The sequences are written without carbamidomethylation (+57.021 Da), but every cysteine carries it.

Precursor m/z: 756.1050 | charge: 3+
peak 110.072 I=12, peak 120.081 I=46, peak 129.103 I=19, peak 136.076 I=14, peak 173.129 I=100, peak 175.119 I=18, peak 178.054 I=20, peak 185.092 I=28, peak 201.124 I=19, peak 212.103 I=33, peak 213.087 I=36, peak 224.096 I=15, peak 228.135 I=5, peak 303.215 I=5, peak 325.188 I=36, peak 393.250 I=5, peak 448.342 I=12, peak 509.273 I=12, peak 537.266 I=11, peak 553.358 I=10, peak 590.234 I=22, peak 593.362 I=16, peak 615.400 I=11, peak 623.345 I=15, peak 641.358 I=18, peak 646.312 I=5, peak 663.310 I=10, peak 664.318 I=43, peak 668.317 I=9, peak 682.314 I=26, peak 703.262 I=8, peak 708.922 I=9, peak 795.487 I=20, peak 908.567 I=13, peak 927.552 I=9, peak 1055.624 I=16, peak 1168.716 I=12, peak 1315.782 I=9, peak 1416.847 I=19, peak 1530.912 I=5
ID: SLPDPNLITFLFLLEHLKR
Est. probability: 99%
Modifications: none; Formula: C108H172N26O27; Intensity explained: 64%; Backbone bonds with an ion: 11 of 18; Protein's organism: Homo sapiens; Precursor neutral mass: 2265.293 Da; Stretches of unproven order: S1-L2, P3-D4, P5-I8, L14-E15, H16-L17
Assigned peaks: 110.072 (H immonium), 120.081 (F immonium), 173.129 (a_2), 175.119 (y_1), 185.092 (int(PD-CO)), 201.124 (b_2), 212.103 (int(PN)), 213.087 (int(PD)), 228.135 (int(NL)), 303.215 (y_2), 325.188 (int(PNL)), 509.273 (int(TFLF)), 537.266 (int(PDPNL)), 553.358 (y_4), 708.922 (y_11(2+)), 795.487 (y_6), 908.567 (y_7), 927.552 (y_15(2+)), 1055.624 (y_8), 1168.716 (y_9), 1315.782 (y_10), 1416.847 (y_11)

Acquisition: Organism(s): Homo sapiens. Conditions of this sample: material: colon tissue; method: LC-MS/MS, Q Exactive HF. Cleaved with trypsin. Fragment ions were generated by HCD.